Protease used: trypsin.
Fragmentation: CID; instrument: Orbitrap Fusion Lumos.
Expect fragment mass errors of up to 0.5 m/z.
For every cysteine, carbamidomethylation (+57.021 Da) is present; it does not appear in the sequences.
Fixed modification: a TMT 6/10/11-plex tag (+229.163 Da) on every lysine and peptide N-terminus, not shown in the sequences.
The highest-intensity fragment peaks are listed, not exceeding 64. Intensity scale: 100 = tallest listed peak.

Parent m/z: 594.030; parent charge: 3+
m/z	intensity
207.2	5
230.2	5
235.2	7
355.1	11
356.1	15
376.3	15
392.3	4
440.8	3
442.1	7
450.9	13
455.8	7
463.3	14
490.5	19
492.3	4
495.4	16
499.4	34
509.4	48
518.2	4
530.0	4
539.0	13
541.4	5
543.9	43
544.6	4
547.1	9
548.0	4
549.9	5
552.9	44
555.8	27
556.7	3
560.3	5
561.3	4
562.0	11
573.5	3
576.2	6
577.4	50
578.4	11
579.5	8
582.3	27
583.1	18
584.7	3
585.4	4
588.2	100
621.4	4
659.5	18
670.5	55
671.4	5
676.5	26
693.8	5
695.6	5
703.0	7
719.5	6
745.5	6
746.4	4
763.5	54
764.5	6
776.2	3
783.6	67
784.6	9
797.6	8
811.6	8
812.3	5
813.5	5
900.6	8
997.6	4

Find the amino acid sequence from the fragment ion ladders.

For the precursor at m/z 594.030 in charge state 3+, the neutral mass is 1779.068 Da.

Series: y; read from: C-terminus; start: water plus a proton (19.018):
y1 376.3: +357.3 = K(+229.16)
y2 463.3: +87.0 = S
y3 577.4: +114.1 = N
y4 676.5: +99.1 = V
y5 763.5: +87.0 = S
y6 900.6: +137.1 = H
y7 997.6: +97.0 = P
From the last y ion to the intact peptide (MH+): 782.5 = an open gap

b fragments, read from the N-terminus, starting with one proton (1.007):
b 541.4: +540.4 = an open gap
b 670.5: +129.1 = E
b 783.6: +113.1 = L/I

Together the steps give {540.4}ELPHSVNSK, with each open stretch written as its mass. Mass does not tell L from I, so L stands for either.

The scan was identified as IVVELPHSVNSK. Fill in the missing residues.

[TMT6plex]-IVV accounts for the 540.4 gap (calc. 540.384).
Calculated mass 1779.066 Da; observed 1779.068 Da.

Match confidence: 0.99
Interpreted peaks:
ion	m/z
parent-H2O+++	588.2
b5+	783.6
b4+	670.5
y5+	763.5
y3+	577.4
b7++	509.4
b8++	552.9
b8-H2O++	543.9
y7++	499.4
y8++	555.8
y4+	676.5
y7-H2O++	490.5
b10++ or y4-NH3+	659.5
y1+	376.3
y2+	463.3
y6++	450.9
y3+ iso1	578.4
y8-H2O++	547.1
b5+ iso1	784.6
y6+	900.6
b11++	703.0
y5+ iso1	764.5
y11++	719.5
y5-H2O+	745.5
b4+ iso1	671.4
b3+	541.4
y7+	997.6